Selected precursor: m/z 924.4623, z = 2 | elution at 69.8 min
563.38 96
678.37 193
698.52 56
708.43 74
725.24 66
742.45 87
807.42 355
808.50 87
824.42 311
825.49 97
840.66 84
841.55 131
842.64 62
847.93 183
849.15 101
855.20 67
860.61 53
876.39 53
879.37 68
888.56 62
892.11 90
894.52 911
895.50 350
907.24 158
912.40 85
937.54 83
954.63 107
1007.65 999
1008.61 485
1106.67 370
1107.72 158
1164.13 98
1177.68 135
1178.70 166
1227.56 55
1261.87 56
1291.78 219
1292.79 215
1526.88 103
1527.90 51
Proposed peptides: {"LNDDVNAVLSEDQIFR": "almost certain, 99%"}
Modifications: none | Formula: C79H126N22O29 | Share of listed intensity explained: 79% | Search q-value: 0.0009 | Protein: Glucose-6-phosphate 1-dehydrogenase (zwf, A0A7W7ZGD6) | Residues whose order the peaks leave open: L1-V5, Q13-I14, F15-R16
Assigned peaks: y4 = 563.38, y5 = 678.37, b7 = 742.45, y6 = 807.42, y6 isotope = 808.50, b8-NH3 = 824.42, b8-NH3 isotope = 825.49, b8 = 841.55, b8 isotope = 842.64, y7-H2O = 876.39, y7 = 894.52, y7 isotope = 895.50, b9-NH3 = 937.54, b9 = 954.63, y8 = 1007.65, y8 isotope = 1008.61, y9 = 1106.67, y9 isotope = 1107.72, y10 = 1177.68, y11 = 1291.78, y11 isotope = 1292.79, b14 = 1526.88, b14 isotope = 1527.90

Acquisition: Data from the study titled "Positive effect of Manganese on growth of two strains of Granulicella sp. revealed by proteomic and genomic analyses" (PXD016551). The sample originates from Granulicella sp. Proteolysis was carried out with trypsin. Spectra were recorded on LTQ Orbitrap Velos using CID fragmentation. Fragment tolerance: 0.5 m/z.